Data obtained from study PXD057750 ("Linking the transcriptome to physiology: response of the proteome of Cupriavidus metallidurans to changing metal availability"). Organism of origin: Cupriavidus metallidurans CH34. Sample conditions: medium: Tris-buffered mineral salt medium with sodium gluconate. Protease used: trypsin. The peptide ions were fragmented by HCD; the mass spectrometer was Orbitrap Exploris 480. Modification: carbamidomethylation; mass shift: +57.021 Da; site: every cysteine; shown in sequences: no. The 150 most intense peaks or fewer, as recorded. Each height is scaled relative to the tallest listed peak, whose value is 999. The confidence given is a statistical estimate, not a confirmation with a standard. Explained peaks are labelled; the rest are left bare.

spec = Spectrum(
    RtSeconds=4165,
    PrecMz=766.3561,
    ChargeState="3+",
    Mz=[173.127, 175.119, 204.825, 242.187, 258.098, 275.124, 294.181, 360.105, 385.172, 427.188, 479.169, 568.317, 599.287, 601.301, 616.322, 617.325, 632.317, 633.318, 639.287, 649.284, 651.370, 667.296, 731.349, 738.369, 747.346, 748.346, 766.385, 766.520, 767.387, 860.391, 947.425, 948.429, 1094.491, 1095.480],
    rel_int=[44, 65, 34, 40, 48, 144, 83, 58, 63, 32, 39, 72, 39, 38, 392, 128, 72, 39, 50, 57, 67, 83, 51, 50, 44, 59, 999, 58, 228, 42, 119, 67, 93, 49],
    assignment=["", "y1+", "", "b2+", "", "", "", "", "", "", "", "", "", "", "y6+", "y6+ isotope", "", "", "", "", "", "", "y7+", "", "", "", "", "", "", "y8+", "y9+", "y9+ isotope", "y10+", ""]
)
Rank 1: LKQGDM[Oxidation]DQATVFSEDPAAMAR [90%]
Mods: oxidation on M6; Elemental formula: C95H153N27O35S2; Mass error: +0.0 ppm; Share of listed intensity explained: 28%; Bonds covered: 7 of 20; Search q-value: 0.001; Measured neutral mass: 2296.046 Da; Order taken from the database: L1-K2, Q3-V11, P16-A20